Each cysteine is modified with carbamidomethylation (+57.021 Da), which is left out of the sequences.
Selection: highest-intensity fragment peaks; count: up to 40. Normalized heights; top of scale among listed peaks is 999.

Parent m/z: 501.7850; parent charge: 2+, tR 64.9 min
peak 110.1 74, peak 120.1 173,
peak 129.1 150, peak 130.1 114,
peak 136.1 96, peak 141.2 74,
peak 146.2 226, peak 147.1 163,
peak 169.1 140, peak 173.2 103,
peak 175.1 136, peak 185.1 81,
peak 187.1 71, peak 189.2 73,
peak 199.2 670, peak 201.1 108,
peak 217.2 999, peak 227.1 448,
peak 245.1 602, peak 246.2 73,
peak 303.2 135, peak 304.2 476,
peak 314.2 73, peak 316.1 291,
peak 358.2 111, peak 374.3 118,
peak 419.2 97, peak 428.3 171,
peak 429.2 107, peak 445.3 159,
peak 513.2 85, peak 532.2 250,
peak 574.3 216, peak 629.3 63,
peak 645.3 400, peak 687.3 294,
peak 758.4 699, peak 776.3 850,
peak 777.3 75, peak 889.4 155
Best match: [Delta:H(2)C(2)]-FAALEAAGVK, 80%
Peak labels: 120.1: imm. F, 129.1: y1-H2O, 146.2: a1, 217.2: a2, 227.1: b2-H2O, 245.1: b2, 246.2: y2, 303.2: y3, 316.1: b3, 374.3: y4, 428.3: y5-NH3, 429.2: b4, 445.3: y5, 574.3: y6, 629.3: b6, 687.3: y7, 758.4: y8

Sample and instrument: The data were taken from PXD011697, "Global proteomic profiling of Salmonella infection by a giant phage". The analysed material came from Salmonella phage SPN3US. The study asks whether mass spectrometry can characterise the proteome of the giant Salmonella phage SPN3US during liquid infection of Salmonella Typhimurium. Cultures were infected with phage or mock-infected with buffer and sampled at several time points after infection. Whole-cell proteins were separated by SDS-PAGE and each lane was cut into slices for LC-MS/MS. Sample conditions: material: cells; medium: M9CA medium with glucose. For digestion, trypsin was used. Tandem mass spectra were obtained on Orbitrap Fusion Lumos. Fragment masses are of low resolution, good to about 0.5 m/z.